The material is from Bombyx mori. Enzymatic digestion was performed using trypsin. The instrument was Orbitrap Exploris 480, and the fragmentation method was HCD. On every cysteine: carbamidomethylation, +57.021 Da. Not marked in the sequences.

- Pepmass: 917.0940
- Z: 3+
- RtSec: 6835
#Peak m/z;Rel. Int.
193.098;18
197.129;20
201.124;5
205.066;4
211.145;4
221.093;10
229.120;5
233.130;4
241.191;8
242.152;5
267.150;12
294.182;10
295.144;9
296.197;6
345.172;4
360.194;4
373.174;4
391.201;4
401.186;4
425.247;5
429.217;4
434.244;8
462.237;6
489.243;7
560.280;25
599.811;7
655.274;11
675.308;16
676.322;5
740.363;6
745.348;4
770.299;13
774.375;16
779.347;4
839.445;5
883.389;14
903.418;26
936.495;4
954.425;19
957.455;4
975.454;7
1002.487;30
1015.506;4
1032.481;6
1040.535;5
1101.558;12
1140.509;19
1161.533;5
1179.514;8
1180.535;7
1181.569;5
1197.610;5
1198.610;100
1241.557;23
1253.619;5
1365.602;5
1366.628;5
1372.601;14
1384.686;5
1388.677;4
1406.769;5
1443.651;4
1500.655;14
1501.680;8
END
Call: FFESGPGGPVGM[Oxidation]WWPVVEVDAGQER - 0.99
Mods: oxidation on M12 | Calculated monoisotopic mass: 2748.2642 Da | Protein: Carboxylic ester hydrolase (100141431, B0FGV8) | Protein positions: 295-319 | Species: Bombyx mori | Neutral mass: 2748.260 Da | Residues whose order the peaks leave open: E3-V10, G22-R25
Interpreted peaks:
| m/z | ion |
|---|---|
| 197.129 | int(PV) |
| 201.124 | int(VE-CO) |
| 205.066 | int(GM[Oxidation]) |
| 229.120 | int(VE) |
| 267.150 | a2 |
| 295.144 | b2 |
| 296.197 | int(PVV) |
| 401.186 | int(PVGM[Oxidation]) |
| 489.243 | y4 |
| 560.280 | y5 |
| 599.811 | y11++ |
| 675.308 | y6 |
| 774.375 | y7 |
| 903.418 | y8 |
| 957.455 | b10-H2O |
| 975.454 | b10 |
| 1002.487 | y9 |
| 1032.481 | b11 |
| 1101.558 | y10 |
| 1179.514 | b12 |
| 1198.610 | y11 |
| 1365.602 | b13 |
| 1384.686 | y12 |